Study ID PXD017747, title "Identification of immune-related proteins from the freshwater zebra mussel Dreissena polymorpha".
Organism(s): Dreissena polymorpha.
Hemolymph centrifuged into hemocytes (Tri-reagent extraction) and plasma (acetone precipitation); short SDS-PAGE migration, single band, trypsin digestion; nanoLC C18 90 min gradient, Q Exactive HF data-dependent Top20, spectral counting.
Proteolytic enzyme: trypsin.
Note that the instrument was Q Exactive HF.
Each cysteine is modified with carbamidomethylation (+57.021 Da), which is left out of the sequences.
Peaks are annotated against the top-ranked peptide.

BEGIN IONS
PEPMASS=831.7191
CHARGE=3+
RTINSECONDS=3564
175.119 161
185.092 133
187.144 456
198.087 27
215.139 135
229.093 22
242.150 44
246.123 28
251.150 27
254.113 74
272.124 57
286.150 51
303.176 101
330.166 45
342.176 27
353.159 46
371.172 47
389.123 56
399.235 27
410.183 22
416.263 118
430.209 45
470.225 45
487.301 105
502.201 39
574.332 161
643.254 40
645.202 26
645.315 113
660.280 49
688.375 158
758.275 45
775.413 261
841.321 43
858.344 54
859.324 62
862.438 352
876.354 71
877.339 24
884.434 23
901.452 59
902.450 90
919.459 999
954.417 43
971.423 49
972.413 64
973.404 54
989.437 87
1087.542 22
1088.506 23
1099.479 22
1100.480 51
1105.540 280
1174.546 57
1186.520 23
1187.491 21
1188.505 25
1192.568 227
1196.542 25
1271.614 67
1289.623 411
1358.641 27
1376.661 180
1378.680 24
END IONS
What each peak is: 175.119 -> y1 +R; 303.176 -> y2 +Q; 416.263 -> y3 +L; 487.301 -> y4 +A; 574.332 -> y5 +S; 688.375 -> y6 +N; 775.413 -> y7 +S; 862.438 -> y8 +S; 919.459 -> y9 +G; 1105.540 -> y10 +W; 1192.568 -> y11 +S; 1289.623 -> y12 +P; 645.315 -> y12²⁺; 1376.661 -> y13 +S; 1196.542 -> y22²⁺; 215.139 -> b2 +TL; 330.166 -> b3 +D; 876.354 -> b8; 989.437 -> b9 +L; 286.150 -> y2-NH3; 399.235 -> y3-NH3; 901.452 -> y9-H2O; 1088.506 -> y10-NH3; 1271.614 -> y12-H2O; 1358.641 -> y13-H2O; 470.225 -> b5-H2O; 858.344 -> b8-H2O; 859.324 -> b8-NH3; 971.423 -> b9-H2O; 972.413 -> b9-NH3; 1099.479 -> b10-H2O; 1100.480 -> b10-NH3; 1186.520 -> b11-H2O; 1187.491 -> b11-NH3; 187.144 -> a2; 185.092 -> internal-SP; 229.093 -> internal-NN; 242.150 -> internal-LQ; 254.113 -> internal-SPS-H2O; 272.124 -> internal-SPS; 342.176 -> internal-NNL; 353.159 -> internal-PSW-H2O; 371.172 -> internal-PSW; 389.123 -> internal-CNN
Best candidate: TLDGTCNNLQSPSWGSSNSALQR
Estimated confidence: 0.99
Elemental formula: C101H161N33O39S
Calculated monoisotopic mass: 2492.1350 Da
Mass error: +0.2 ppm
Neutral mass: 2492.135 Da